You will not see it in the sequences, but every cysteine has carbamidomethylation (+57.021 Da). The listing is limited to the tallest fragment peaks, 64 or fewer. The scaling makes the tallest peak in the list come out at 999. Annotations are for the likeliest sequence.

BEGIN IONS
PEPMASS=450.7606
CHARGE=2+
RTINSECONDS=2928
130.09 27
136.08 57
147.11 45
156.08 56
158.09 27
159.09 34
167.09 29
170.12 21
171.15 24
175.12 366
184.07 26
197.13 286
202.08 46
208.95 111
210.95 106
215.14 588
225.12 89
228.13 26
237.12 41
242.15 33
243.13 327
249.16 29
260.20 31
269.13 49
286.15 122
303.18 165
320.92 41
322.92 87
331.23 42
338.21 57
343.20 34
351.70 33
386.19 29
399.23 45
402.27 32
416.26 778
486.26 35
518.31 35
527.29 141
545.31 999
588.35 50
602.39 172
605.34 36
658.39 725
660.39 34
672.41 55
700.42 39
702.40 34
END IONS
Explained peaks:
* 175.12 = y1
* 303.18 = y2
* 416.26 = y3
* 545.31 = y4
* 658.39 = y5
* 243.13 = b2
* 158.09 = y1-NH3
* 286.15 = y2-NH3
* 399.23 = y3-NH3
* 527.29 = y4-H2O
* 225.12 = b2-H2O
* 338.21 = b3-H2O
* 215.14 = a2
* 242.15 = internal LQ
Match: ELLELQR (very high)
Modified residues: none; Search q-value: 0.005; Precursor neutral mass: 899.507 Da

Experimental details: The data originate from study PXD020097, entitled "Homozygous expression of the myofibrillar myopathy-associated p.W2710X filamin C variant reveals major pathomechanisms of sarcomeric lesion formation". Source organism: Mus musculus. Experimental condition: material: soleus muscle fiber sarcoplasm, laser-microdissected; extract: tryptic digest. Peptides were generated by digestion with trypsin. Measurements were performed with Q Exactive as the instrument.